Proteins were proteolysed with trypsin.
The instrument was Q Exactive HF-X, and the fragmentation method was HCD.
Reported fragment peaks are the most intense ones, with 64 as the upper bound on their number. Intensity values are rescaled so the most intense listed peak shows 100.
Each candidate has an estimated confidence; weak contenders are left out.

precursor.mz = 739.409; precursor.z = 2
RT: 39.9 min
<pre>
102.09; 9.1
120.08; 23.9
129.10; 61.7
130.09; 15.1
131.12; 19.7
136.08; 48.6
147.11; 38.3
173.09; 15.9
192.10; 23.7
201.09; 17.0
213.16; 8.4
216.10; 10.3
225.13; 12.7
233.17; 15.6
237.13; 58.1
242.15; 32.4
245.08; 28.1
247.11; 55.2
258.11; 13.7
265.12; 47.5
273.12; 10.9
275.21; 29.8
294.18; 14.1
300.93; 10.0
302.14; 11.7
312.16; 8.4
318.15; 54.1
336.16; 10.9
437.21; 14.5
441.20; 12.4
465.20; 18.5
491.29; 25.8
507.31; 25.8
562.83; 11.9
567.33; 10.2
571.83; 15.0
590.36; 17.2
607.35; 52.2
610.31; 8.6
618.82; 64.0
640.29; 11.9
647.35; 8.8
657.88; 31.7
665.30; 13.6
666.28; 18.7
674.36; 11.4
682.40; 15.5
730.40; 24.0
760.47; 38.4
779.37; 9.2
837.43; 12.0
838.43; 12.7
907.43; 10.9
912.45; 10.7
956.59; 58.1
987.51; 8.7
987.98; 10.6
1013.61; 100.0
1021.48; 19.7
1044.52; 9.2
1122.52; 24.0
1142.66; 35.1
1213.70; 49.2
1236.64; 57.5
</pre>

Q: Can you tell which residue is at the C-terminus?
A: Residue: lysine (K).

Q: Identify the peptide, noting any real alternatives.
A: YTAEGPVGLVTDKK (confidence 99%)

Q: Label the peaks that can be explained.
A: 147.11 y1+, 275.21 y2+, 491.29 y4+, 590.36 y5+, 760.47 y7+, 956.59 y9+, 1013.61 y10+, 507.31 y10++, 1142.66 y11+, 571.83 y11++, 1213.70 y12+, 607.35 y12++, 657.88 y13++, 265.12 b2+, 336.16 b3+, 465.20 b4+, 129.10 y1-H2O+, 130.09 y1-NH3+, 562.83 y11-H2O++, 247.11 b2-H2O+, 318.15 b3-H2O+, 237.13 a2+, 437.21 a4+, 730.40 p-H2O++, 173.09 int. TA, 201.09 int. AE, 213.16 int. LV, 258.11 int. AEG, 302.14 int. TAE, 136.08 immonium Y